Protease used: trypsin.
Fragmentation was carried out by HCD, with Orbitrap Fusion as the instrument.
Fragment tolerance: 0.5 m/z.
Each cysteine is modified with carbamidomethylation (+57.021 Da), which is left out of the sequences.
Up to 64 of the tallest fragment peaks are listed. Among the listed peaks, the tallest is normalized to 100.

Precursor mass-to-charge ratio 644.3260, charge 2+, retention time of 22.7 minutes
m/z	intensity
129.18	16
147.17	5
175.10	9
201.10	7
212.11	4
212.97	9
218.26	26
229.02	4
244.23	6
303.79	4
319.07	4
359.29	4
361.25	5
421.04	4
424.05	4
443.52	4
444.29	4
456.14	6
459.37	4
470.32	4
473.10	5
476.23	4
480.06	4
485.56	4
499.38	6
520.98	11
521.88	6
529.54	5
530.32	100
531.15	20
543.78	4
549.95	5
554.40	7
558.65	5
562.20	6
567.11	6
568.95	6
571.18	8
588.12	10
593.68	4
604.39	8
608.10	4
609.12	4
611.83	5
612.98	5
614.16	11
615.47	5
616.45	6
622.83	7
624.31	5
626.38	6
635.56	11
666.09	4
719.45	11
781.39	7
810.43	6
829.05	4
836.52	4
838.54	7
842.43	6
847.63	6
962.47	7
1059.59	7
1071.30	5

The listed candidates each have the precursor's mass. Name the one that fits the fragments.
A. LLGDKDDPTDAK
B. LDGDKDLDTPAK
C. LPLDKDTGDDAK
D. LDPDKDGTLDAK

Candidate D, LDPDKDGTLDAK.

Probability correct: 0.99
Fragment annotation:
y1-H2O	129.18
y1	147.17
y2	218.26
y10++	530.32
y11++	588.12
y6	604.39
precursor-H2O++	635.56
y7	719.45
b8	842.43
y8	847.63
y9	962.47
y10	1059.59